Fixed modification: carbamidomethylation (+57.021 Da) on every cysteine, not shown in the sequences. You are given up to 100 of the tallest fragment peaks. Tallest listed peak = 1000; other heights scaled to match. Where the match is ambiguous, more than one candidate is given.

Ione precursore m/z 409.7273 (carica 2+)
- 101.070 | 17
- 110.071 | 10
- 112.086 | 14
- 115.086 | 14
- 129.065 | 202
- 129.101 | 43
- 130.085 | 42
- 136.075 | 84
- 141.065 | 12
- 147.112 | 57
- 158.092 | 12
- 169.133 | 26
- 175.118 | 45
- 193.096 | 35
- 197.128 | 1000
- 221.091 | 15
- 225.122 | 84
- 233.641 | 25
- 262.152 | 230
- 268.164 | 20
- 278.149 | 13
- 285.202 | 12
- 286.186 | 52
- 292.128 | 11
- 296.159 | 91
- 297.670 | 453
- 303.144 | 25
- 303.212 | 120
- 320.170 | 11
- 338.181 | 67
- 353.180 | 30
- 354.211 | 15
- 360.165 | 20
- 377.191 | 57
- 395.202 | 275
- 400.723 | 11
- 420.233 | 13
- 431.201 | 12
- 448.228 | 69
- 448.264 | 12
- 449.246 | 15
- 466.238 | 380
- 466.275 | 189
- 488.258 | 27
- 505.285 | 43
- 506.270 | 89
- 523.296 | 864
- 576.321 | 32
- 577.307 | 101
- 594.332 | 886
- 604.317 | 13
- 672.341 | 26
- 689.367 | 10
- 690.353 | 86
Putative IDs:
1) (pyro)-QIAGYRK 99%
Mods: cyclisation to pyroglutamate on the N-terminus; Molecular formula: C37H59N11O10; Monoisotopic mass: 817.4446 Da; Explained intensity: 82%; Bond coverage: 6 of 6; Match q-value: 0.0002; Protein: Leucine--tRNA ligase (leuS, A5FMG2); Protein positions: 114-120; Protein's organism: Flavobacterium johnsoniae; Stretches of unproven order: none
Peak assignments: a2+ (197.13) | y5+ (594.33) | y4+ (523.30) | y5++ (297.67) | y4++ (262.15) | internal AG (129.07) | y3+ (466.28) | y2+ (303.21) | y5-NH3+ (577.31) | b3+ (296.16) | y4-NH3+ (506.27) | immonium Y (136.08) | b2+ (225.12) | internal AGYR (448.23) | internal GYR (377.19) | y1+ (147.11) | y2-NH3+ (286.19) | y1-H2O+ (129.10) | y4-H2O+ (505.29) | y1-NH3+ (130.09) | internal GY-CO (193.10) | b4+ (353.18) | b6+ (672.34) | a3+ (268.16) | immonium Q (101.07) | y6++ (354.21) | internal GY (221.09) | y3-NH3+ (449.25) | immonium R-NH3 (112.09) | b3-H2O+ (278.15) | y3-H2O+ (448.26) | y2-H2O+ (285.20) | prec-H2O++ (400.72) | internal YR (320.17) | internal AGY (292.13)

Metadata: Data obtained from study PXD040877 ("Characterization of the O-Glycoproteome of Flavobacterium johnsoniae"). The sample derives from Flavobacterium johnsoniae UW101. Cells fractionated into membrane, soluble and culture fluid; SDS-PAGE, 12 gel bands excised, in-gel trypsin digestion; label-free LC-MS/MS on Orbitrap Fusion Lumos. The sample: strain: UW101; material: soluble fraction; extract: SDS-PAGE gel bands, trypsin digest. Protease: trypsin. Instrument: Orbitrap Fusion Lumos.